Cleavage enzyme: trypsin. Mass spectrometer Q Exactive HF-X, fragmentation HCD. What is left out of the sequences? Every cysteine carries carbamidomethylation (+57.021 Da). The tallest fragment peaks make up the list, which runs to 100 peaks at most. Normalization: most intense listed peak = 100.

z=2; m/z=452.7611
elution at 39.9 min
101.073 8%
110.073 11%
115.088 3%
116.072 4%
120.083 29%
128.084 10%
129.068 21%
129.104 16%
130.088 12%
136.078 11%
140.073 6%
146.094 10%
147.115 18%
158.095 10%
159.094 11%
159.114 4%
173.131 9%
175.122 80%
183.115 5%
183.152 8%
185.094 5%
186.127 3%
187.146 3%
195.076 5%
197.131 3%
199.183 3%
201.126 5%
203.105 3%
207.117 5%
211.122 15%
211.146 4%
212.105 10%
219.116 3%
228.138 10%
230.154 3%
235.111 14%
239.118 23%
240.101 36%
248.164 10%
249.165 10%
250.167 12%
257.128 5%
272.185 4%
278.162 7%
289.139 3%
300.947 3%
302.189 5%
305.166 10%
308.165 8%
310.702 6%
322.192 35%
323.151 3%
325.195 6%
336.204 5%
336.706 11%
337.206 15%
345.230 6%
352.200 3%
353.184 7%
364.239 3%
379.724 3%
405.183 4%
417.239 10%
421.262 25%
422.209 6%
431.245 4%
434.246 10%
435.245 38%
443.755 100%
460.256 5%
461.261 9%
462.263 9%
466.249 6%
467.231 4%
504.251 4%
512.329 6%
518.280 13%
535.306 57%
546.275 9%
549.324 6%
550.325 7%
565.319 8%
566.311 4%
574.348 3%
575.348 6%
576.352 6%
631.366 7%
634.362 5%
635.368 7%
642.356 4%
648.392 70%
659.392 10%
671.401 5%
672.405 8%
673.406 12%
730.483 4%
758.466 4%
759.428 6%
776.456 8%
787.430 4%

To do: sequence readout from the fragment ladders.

Precursor at m/z 452.7611 and 2+, hence neutral mass 903.508 Da.

With water plus a proton (19.018) as the starting point, the y ladder from the C-terminus reads:
y1 175.122: +156.104 = R
y2 322.192: +147.070 = F
y3 421.262: +99.070 = V
y4 535.306: +114.044 = N
y5 648.392: +113.086 = L/I
y6 776.456: +128.064 = Q
The whole peptide (MH+) lies 128.06 above the last y ion, matching Q

The matched peptide is QQLNVFR, calculated mass 903.493 Da. The steps do not tell L from I, so the letters chosen there are not shown by the ladders.

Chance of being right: 99%
Assignments: y1 (175.122); y2 (322.192); y3 (421.262); y4 (535.306); y5 (648.392); y6 (776.456); b2 (257.128); y1-NH3 (158.095); y2-NH3 (305.166); y4-NH3 (518.280); y5-NH3 (631.366); y6-NH3 (759.428); b2-H2O (239.118); b2-NH3 (240.101); b3-H2O (352.200); b3-NH3 (353.184); b4-H2O (466.249); b4-NH3 (467.231); b5-H2O (565.319); a1 (101.073); precursor-H2O++ (443.755); internal LN (228.138); Imm-F (120.083)